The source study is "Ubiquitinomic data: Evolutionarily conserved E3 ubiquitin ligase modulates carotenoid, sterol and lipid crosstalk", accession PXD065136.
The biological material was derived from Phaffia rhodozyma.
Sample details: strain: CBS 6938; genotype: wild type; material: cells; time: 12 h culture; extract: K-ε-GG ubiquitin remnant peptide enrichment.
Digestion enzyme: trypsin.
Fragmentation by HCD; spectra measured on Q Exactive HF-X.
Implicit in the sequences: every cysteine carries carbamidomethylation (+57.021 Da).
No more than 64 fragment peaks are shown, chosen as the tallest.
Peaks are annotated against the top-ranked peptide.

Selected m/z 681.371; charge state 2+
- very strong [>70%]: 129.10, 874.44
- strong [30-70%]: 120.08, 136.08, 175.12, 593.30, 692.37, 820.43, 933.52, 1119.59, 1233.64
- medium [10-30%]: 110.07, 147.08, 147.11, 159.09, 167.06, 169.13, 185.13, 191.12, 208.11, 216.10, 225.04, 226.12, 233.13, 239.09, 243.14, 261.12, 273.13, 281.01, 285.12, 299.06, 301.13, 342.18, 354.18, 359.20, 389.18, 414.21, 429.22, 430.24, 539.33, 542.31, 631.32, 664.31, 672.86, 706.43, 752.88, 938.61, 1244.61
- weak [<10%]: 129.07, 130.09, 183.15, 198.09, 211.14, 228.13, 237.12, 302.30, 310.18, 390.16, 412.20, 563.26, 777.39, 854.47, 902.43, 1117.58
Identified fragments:
y1 175.12
y3 359.20
y4 430.24
y5 593.30
y6 692.37
y7 820.43
y8 933.52
y9 1119.59
y10 1233.64
b2 243.14
b3 429.22
b4 542.31
y3-NH3 342.18
b2-NH3 226.12
b3-NH3 412.20
precursor-NH3^2 672.86
QV internal 228.13
NW-CO internal 273.13
NW internal 301.13
NWL internal 414.21
imm(Y) 136.08
imm(W) 159.09
Proposed peptide: KNWLQVYAPSR
Posterior probability: 99%
Formula: C63H96N18O16
Backbone bonds with an ion: 9 of 10
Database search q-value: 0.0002
Protein: 1,4-alpha-glucan-branching enzyme (A0A0F7SMD3)
Protein's organism: Phaffia rhodozyma
Residues the ladder does not order: P9-S10